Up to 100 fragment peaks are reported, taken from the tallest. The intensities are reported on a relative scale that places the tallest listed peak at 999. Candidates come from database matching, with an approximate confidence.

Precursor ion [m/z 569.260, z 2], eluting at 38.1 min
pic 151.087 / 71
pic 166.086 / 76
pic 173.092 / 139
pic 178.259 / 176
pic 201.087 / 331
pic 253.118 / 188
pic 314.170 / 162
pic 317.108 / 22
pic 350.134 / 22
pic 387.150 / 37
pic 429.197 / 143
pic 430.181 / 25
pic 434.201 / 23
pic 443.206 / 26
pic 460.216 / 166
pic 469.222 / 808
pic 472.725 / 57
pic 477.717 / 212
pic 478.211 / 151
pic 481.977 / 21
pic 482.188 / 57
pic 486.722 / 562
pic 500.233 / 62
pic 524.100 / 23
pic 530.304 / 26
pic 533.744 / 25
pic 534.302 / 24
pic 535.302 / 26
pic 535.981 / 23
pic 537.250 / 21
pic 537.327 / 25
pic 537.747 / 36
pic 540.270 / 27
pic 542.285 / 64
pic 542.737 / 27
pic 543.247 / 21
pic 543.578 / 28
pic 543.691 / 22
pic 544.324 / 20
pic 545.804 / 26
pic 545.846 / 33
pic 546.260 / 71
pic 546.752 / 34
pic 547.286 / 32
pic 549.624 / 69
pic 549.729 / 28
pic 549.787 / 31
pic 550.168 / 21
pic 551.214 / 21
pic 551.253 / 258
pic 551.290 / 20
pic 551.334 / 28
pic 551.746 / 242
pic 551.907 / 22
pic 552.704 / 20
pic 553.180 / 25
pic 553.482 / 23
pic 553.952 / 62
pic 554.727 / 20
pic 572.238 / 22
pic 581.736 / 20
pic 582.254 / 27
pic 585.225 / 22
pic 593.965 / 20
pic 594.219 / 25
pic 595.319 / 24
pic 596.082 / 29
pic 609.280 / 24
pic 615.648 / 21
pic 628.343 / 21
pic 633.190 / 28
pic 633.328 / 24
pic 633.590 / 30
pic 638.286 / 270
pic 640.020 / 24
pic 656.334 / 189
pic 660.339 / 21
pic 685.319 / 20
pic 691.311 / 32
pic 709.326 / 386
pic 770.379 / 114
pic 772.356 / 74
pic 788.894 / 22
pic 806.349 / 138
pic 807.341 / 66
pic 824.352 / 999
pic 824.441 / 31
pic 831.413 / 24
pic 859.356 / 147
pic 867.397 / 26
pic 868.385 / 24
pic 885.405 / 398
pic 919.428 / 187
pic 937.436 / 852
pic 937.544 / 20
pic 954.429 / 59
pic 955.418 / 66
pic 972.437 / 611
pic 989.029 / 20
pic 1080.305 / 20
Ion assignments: 166.086 y1 +F; 253.118 y2 +S; 482.188 y4 +ND; 638.286 y5 +R; 709.326 y6 +A; 824.352 y7 +D; 937.436 y8 +I; 469.222 y8++; 533.744 y9++ +E; 201.087 b2 +AE; 314.170 b3 +I; 429.197 b4 +D; 500.233 b5 +A; 656.334 b6 +R; 770.379 b7 +N; 885.405 b8 +D; 443.206 b8++; 972.437 b9 +S; 486.722 b9++; 350.134 y3-H2O; 691.311 y6-H2O; 806.349 y7-H2O; 919.428 y8-H2O; 460.216 y8-H2O++; 867.397 b8-H2O; 868.385 b8-NH3; 434.201 b8-H2O++; 954.429 b9-H2O; 955.418 b9-NH3; 477.717 b9-H2O++; 478.211 b9-NH3++; 173.092 a2; 628.343 a6; 317.108 int. NDS
Putative IDs:
* AEIDARNDSF, very strong, 99%
Modifications: none | Chemical formula: C47H72N14O19 | Monoisotopic mass: 1136.5098 Da | Backbone bonds with an ion: 9 of 9 | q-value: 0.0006 | Organism: Homo sapiens | Precursor neutral mass: 1136.505 Da | Residues the ladder does not order: none

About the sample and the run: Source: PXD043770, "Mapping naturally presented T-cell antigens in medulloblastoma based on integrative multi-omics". Organism: Homo sapiens. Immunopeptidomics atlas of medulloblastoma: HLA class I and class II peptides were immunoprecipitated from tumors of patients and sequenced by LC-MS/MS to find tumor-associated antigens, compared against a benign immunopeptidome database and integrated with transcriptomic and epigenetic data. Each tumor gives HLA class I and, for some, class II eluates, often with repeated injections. Sample conditions: material: brain tumor tissue; clinical group: medulloblastoma; extract: HLA class I immunoprecipitation (W6/32). The peptides under study were measured in the absence of a protease digestion step. Run on Orbitrap Fusion Lumos, fragmented with CID.